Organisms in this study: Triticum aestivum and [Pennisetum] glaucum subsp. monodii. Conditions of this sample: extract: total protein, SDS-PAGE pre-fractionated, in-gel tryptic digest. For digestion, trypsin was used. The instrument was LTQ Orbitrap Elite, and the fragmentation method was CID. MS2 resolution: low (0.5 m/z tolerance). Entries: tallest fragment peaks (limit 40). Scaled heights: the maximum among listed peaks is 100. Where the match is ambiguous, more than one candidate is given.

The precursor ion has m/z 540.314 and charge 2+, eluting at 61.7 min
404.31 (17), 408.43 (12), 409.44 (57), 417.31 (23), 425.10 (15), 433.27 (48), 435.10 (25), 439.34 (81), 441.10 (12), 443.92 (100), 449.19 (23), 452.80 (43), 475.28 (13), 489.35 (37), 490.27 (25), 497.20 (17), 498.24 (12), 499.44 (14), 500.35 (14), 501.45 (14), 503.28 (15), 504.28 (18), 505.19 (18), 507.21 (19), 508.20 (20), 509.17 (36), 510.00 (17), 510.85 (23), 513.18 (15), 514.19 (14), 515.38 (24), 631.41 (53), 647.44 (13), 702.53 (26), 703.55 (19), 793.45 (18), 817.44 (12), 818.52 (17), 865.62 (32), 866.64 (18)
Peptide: ITYAVVK[Carbamyl]SR (0.90)
Cleavages seen: 5 of 8
Order not shown by the fragments: I1-T2, S8-R9
Marked peaks:
y3: 433.27
b4: 449.19
y5: 631.41
b6: 647.44
y6: 702.53
b7: 818.52
y7: 865.62
y7 iso1: 866.64